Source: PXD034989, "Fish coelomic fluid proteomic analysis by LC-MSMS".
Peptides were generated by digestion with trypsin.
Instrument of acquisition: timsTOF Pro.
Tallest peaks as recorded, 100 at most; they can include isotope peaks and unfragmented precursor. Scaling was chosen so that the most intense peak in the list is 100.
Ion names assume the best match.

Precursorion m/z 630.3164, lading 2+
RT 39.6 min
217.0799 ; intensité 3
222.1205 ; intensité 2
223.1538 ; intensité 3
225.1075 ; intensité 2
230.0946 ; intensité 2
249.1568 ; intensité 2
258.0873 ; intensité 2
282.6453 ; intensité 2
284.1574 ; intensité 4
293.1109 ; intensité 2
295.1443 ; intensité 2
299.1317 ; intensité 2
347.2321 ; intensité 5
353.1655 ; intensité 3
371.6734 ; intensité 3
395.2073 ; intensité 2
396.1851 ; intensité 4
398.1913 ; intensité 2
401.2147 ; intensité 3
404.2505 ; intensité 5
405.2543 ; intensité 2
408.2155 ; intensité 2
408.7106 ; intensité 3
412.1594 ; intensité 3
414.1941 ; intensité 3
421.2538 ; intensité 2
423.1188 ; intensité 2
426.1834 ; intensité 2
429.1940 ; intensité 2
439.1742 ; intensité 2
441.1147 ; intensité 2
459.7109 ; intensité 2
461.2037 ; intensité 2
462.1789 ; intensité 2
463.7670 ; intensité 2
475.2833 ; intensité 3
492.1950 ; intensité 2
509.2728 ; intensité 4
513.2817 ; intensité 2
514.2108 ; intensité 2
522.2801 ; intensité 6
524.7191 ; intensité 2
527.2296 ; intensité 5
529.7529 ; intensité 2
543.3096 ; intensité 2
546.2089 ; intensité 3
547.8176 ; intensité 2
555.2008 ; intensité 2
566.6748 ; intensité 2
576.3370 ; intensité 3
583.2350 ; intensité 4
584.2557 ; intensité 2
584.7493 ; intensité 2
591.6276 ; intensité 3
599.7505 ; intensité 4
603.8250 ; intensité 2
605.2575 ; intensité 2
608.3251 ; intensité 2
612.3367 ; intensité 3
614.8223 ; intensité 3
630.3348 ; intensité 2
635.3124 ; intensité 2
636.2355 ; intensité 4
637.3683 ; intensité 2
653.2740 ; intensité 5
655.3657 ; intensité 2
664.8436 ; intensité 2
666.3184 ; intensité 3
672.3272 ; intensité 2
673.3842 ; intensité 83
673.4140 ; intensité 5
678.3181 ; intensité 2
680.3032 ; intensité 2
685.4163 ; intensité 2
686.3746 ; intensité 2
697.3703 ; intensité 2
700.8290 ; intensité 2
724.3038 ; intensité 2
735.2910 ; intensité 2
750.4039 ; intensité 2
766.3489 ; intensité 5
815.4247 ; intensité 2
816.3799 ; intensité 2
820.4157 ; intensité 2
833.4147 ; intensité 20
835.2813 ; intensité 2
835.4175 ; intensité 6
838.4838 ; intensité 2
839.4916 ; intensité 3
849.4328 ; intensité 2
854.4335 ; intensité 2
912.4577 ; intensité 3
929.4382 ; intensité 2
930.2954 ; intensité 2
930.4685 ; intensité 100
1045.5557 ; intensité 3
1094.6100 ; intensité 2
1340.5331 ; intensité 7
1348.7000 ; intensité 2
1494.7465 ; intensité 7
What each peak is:
- y3, 347.2321
- y4, 404.2505
- y5, 475.2833
- y6, 576.3370
- y7, 673.3842
- y8, 833.4147
- y9, 930.4685
- y10 2+, 522.2801
- b2, 217.0799
- y7-H2O, 655.3657
- y8-NH3, 816.3799
- y8-H2O 2+, 408.2155
- y9-H2O, 912.4577
- y10-H2O 2+, 513.2817
- PTAGS internal, 414.1941
- PC[+57.0215]PTA internal, 527.2296
- y4 13C, 405.2543
Suggested sequence: TDLPC[+57.0215]PTAGSIK
Certainty: 99%
PTMs: carbamidomethylation on C5 | Explained intensity: 54% | Bond coverage: 8 of 11 | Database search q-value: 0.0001 | Observed mass: 1258.618 Da